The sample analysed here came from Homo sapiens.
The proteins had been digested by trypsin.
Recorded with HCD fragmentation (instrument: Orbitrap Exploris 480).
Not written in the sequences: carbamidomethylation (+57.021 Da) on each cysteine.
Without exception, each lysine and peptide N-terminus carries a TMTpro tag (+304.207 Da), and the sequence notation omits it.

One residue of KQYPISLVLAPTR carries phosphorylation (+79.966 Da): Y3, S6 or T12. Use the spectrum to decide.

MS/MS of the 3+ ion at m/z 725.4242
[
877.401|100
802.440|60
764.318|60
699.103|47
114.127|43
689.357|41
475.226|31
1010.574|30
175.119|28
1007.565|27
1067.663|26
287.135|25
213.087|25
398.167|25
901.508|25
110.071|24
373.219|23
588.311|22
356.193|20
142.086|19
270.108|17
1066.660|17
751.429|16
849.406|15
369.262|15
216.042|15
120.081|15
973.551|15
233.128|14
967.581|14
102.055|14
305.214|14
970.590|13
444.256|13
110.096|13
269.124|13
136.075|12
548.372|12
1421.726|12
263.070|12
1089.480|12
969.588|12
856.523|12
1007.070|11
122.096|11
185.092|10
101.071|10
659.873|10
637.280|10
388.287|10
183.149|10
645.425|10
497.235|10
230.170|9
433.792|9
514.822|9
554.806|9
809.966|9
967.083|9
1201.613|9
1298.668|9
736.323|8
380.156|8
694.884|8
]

The modified site is Y3, giving KQY[Phospho]PISLVLAPTR. Looking at b5++ at 659.873, y8 at 856.523 and y10 at 1066.660, the match is with Y3, not with S6. Compatible with y3 at 373.219, y4 at 444.256 and y10 at 1066.660: Y3. Not compatible: T12.

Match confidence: almost certain, 99%
Peak annotations:
y1 175.119
y3 373.219
y4 444.256
y8 856.523
y10 1066.660
b1++ 369.262
b3++ 554.806
b5++ 659.873
y3-NH3 356.193
Q immonium 101.071
Y immonium 136.075
Y(ph) immonium 216.042
intact tag 305.214